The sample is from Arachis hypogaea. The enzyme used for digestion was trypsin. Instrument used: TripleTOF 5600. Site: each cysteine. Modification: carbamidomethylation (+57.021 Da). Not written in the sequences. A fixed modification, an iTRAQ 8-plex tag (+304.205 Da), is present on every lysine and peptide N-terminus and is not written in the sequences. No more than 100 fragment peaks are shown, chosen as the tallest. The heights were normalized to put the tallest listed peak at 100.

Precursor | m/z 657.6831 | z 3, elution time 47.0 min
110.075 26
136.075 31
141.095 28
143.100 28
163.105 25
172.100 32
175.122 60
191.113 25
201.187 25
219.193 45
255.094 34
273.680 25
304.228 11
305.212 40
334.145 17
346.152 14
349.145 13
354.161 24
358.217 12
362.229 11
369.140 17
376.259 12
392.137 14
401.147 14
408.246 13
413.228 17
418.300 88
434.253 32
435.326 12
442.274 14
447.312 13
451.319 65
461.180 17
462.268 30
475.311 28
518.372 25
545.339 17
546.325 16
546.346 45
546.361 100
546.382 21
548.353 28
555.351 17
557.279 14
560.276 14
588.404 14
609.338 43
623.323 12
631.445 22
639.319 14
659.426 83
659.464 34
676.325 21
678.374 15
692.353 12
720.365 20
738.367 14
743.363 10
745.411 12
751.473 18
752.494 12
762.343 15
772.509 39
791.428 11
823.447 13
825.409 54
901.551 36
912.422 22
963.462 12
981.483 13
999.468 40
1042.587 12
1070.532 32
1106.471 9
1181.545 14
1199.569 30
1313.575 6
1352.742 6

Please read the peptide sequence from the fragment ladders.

Precursor m/z 657.6831, charge 3+, neutral mass 1970.027 Da.

For the y series, read from the C-terminus and start from water plus a proton (19.018):
y1 175.122: +156.104 = R
y(n) 462.268: +287.146 = a gap consistent with M + R, or T + W
y(n) 609.338: +147.070 = F
y(n) 738.367: +129.029 = E
y(n) 825.409: +87.042 = S
y(n) 999.468: +174.059 = perhaps S + S
From the final y ion to the whole peptide (MH+): 971.57 = an unread stretch

b ions: N-terminus first, starting mass one proton (1.007):
b1 418.300: +417.293 = L/I with the terminal +304.21
b2 546.361: +128.061 = Q
b(n) 772.509: +226.148 = an unread stretch
b(n) 901.551: +129.042 = E

Across the two ladders, b 901.551 to the complement of y 999.468: 71.02 = A

Together the steps give LQ<gap 226.148>EA<gap 174.059>SEF<gap 287.146>R, with each open stretch written as its mass. L is written for L/I.

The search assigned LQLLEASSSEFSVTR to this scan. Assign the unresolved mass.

226.148: LL, 226.168 by calculation
174.059: SS, 174.064 by calculation
287.146: SVT, 287.148 by calculation
The peptide's calculated mass is 1970.063 Da.

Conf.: 99%
Ion assignments: y1 175.122 | cleaved tag 305.212 | b1 418.300 | y4 462.268 | b2 546.361 | y5 609.338 | a3 631.445 | y6-H2O 720.365 | y6 738.367 | b4 772.509 | y7 825.409 | b5 901.551 | y9-H2O 981.483 | y9 999.468 | y10 1070.532 | y11-H2O 1181.545 | y11 1199.569